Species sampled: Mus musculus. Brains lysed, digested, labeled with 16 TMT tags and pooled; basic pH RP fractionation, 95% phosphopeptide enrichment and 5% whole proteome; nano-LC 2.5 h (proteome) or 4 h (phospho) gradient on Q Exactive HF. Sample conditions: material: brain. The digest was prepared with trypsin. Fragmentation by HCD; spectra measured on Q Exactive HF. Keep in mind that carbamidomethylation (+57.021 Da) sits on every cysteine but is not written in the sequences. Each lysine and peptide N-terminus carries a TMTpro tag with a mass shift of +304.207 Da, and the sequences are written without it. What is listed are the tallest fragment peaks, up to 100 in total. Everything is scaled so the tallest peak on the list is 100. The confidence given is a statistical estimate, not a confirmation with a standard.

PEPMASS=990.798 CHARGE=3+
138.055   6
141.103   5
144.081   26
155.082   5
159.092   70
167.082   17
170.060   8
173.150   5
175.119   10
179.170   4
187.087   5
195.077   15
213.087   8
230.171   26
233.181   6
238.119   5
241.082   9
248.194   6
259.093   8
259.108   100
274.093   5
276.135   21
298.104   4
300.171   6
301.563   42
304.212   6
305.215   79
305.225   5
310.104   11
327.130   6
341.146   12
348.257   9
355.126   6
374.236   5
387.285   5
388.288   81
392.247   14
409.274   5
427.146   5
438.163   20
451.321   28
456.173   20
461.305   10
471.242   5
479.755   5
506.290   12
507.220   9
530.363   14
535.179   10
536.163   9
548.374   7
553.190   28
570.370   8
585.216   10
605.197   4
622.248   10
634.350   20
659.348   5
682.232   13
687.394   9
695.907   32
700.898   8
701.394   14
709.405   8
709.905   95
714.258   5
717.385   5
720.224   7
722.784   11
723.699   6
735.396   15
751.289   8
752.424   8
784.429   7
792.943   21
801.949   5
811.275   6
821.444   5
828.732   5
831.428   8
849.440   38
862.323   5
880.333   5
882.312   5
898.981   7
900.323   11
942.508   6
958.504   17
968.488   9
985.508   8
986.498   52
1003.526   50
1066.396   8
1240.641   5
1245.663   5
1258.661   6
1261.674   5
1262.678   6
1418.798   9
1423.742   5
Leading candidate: SNQTNHKPS(+79.97)PDQDEEEGIWA, very high
Modifications: phosphorylation on S9; Theoretical neutral mass: 2969.3690 Da; Matched intensity: 39%; Precursor neutral mass: 2969.372 Da
Ion assignments:
b7^2 709.905
whole tag 305.215
imm. W 159.092
b6 986.498
b5 849.440
b9-98^2 792.943
y2 276.135
b3 634.350
PDQD internal 456.173
a6 958.504
b4 735.396
b1 392.247
b7-17^2 701.394
b2 506.290
PDQ internal 341.146
PDQDE internal 585.216
b7 1418.798
b6-18 968.488
b7-18^2 700.898
b5-18 831.428
b11-98^2 898.981
PS(+79.97)PDQD internal 720.224
PDQDEE internal 714.258
a5 821.444
b4-18 717.385
PS(+79.97)PDQ internal 605.197